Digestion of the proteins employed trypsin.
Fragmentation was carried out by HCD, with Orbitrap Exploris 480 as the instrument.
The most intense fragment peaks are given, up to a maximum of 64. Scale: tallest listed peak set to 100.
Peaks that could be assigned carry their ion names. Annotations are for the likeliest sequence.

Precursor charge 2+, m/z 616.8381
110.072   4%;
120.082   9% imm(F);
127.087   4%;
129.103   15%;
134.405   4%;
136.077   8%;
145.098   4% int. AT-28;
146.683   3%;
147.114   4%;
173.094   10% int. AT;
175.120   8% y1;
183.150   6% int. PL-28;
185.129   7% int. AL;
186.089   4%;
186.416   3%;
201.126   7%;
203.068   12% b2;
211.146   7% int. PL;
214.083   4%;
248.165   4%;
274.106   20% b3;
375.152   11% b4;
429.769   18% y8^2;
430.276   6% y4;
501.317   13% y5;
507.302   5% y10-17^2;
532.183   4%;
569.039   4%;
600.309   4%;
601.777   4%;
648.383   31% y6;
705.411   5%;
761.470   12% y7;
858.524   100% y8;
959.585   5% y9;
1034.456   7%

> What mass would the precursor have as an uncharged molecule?
Result 1231.662 Da; calc: (m/z − 1.00728) × 2.

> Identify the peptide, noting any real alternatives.
SDATPLFAALAR
Certainty: near certain, 99%